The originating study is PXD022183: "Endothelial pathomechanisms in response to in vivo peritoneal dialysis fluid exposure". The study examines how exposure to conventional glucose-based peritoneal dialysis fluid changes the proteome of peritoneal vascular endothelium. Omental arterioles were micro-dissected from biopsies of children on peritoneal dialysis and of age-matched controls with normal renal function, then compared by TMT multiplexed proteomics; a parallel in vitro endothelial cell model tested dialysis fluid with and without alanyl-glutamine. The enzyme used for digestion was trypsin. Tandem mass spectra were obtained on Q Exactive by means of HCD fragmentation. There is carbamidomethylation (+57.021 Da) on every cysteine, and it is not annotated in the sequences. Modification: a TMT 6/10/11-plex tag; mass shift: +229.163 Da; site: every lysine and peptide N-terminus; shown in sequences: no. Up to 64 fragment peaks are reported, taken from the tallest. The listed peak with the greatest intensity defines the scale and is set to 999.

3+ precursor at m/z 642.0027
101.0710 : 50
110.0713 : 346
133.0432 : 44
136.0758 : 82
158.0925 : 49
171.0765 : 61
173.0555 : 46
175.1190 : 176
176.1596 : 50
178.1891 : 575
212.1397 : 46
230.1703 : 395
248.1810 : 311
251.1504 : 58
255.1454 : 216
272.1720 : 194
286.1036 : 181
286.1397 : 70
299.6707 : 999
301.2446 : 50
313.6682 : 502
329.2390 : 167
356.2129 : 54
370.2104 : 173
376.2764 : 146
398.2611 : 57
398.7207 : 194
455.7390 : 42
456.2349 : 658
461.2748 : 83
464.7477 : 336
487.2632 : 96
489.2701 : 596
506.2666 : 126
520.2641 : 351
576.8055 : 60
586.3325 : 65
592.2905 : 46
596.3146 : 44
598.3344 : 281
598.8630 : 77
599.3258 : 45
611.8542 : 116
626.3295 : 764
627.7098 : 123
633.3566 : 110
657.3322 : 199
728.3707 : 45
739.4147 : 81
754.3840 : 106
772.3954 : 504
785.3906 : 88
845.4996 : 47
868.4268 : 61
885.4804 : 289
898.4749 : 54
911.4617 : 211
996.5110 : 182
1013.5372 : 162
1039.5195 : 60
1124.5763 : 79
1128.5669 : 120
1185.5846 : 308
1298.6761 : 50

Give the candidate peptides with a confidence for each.
1. VCHLGDQLEGVNTPR | confident, 99%

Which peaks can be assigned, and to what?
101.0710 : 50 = imm(Q)
110.0713 : 346 = imm(H)
133.0432 : 44 = imm(C(cam))
136.0758 : 82 = none
158.0925 : 49 = y1-NH3
171.0765 : 61 = none
173.0555 : 46 = internal GD
175.1190 : 176 = y1
176.1596 : 50 = none
178.1891 : 575 = none
212.1397 : 46 = none
230.1703 : 395 = intact tag
248.1810 : 311 = none
251.1504 : 58 = internal HL
255.1454 : 216 = y2-NH3
272.1720 : 194 = y2
286.1036 : 181 = none
286.1397 : 70 = internal LGD
299.6707 : 999 = none
301.2446 : 50 = a1
313.6682 : 502 = b3²⁺
329.2390 : 167 = b1
356.2129 : 54 = none
370.2104 : 173 = b4²⁺
376.2764 : 146 = none
398.2611 : 57 = none
398.7207 : 194 = b5²⁺
455.7390 : 42 = none
456.2349 : 658 = b6²⁺
461.2748 : 83 = a2
464.7477 : 336 = none
487.2632 : 96 = y4
489.2701 : 596 = b2
506.2666 : 126 = none
520.2641 : 351 = b7²⁺
576.8055 : 60 = b8²⁺
586.3325 : 65 = y5
592.2905 : 46 = none
596.3146 : 44 = none
598.3344 : 281 = a3
598.8630 : 77 = none
599.3258 : 45 = none
611.8542 : 116 = none
626.3295 : 764 = b3
627.7098 : 123 = none
633.3566 : 110 = none
657.3322 : 199 = none
728.3707 : 45 = none
739.4147 : 81 = b4
754.3840 : 106 = y7-H2O
772.3954 : 504 = y7
785.3906 : 88 = none
845.4996 : 47 = none
868.4268 : 61 = none
885.4804 : 289 = y8
898.4749 : 54 = none
911.4617 : 211 = b6
996.5110 : 182 = y9-NH3
1013.5372 : 162 = y9
1039.5195 : 60 = b7
1124.5763 : 79 = none
1128.5669 : 120 = y10
1185.5846 : 308 = y11
1298.6761 : 50 = y12

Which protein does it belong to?
Exocyst complex component 5 (EXOC5, O00471), residues 110 to 124.

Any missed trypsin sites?
It has none.

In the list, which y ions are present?
y1, y2, y4, y5, y7, y8, y9, y10, y11 and y12.